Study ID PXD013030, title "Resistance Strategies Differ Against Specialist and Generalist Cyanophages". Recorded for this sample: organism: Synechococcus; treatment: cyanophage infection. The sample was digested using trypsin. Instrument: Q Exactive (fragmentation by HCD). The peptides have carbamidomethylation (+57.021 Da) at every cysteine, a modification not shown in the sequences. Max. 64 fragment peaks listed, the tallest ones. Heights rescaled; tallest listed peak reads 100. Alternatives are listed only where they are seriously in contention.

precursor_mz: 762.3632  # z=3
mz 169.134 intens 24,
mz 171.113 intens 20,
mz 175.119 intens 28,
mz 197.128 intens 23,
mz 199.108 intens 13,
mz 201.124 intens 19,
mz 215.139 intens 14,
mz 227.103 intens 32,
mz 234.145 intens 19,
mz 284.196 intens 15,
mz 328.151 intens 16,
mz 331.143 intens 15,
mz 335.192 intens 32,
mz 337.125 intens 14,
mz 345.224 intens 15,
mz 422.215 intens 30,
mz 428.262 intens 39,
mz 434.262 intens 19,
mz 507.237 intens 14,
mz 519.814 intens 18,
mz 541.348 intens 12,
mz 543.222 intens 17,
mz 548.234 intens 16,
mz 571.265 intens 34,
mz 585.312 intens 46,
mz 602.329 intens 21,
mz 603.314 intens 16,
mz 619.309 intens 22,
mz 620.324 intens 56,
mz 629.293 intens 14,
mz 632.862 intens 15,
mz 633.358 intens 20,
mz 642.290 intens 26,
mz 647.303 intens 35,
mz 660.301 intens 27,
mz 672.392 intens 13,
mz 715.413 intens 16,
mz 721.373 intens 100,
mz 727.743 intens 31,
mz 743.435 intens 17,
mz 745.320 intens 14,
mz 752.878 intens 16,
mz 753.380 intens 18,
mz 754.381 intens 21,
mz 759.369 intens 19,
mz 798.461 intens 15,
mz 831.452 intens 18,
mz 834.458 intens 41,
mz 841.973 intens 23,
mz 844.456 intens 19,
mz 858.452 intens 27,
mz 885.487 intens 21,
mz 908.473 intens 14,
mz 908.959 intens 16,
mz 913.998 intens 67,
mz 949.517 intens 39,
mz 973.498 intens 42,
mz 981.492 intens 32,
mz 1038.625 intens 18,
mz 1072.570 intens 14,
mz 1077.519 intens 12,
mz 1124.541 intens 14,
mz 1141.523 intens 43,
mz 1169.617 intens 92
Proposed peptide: VACETVVNTGLCM[Oxidation]ITGEVTSK
Estimated confidence: 99%
Could also be: none found
Monoisotopic mass: 2284.0749 Da | Share of listed intensity explained: 32% | Cleavages seen: 12 of 20 | Stretches of unproven order: V1-A2, E4-V6, N8-L11, G16-E17, S20-K21
Interpreted peaks: 171.113 b2 | 234.145 y2 | 331.143 b3 | 335.192 y3 | 434.262 y4 | 543.222 b5-H2O | 571.265 y10++ | 620.324 y6 | 642.290 b6-H2O | 660.301 b6 | 721.373 y7 | 759.369 b7 | 834.458 y8 | 981.492 y9 | 1077.519 y10-CH4SO | 1141.523 y10